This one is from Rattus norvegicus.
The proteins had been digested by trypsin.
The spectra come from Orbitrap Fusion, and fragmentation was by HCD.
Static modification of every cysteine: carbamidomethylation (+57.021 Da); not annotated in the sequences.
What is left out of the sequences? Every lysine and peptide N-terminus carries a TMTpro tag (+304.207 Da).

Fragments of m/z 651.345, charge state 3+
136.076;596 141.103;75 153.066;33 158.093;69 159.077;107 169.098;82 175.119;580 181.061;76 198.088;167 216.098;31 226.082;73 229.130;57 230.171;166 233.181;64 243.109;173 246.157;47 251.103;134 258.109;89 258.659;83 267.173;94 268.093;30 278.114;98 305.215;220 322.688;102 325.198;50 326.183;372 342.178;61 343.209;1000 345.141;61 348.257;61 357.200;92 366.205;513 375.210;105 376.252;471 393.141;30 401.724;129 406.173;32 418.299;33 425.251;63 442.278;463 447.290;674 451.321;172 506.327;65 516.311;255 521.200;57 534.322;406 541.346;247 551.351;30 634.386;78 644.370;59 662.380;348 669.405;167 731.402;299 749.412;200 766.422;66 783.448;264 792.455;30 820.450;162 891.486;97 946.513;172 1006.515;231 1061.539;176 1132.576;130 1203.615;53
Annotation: immonium Y = 136.076 | int(PA-CO) = 141.103 | y1-NH3 = 158.093 | int(AS) = 159.077 | int(PA) = 169.098 | y1 = 175.119 | int(SQ-H2O) = 198.088 | int(SQ) = 216.098 | y2-NH3 = 229.130 | int(NQ) = 243.109 | y2 = 246.157 | int(AAD) = 258.109 | int(YN) = 278.114 | cleaved tag = 305.215 | y3-H2O = 325.198 | y3-NH3 = 326.183 | int(NQV) = 342.178 | y3 = 343.209 | int(SAAD) = 345.141 | a1 = 348.257 | b1 = 376.252 | int(DYN) = 393.141 | int(YNQ) = 406.173 | y4-NH3 = 425.251 | y4 = 442.278 | b2 = 447.290 | a3 = 506.327 | b3-H2O = 516.311 | int(DYNQ) = 521.200 | b3 = 534.322 | y5 = 541.346 | a4 = 634.386 | b4-H2O = 644.370 | b4 = 662.380 | y6 = 669.405 | b5-H2O = 731.402 | b5 = 749.412 | y7-NH3 = 766.422 | y7 = 783.448 | a6 = 792.455 | b6 = 820.450 | b7 = 891.486 | y8 = 946.513 | b8 = 1006.515 | y9 = 1061.539 | y10 = 1132.576 | y11 = 1203.615
Candidates:
#1 AASQSAADYNQVVPAR: 0.99
Molecular formula: C77[13C]7H135N23[15N]2O28; Monoisotopic mass: 1951.0084 Da; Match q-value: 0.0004; Protein match: Rho GTPase-activating protein 21 (Arhgap21, A0A8I6GDA1); Protein's organism: Rattus norvegicus; Measured neutral mass: 1951.013 Da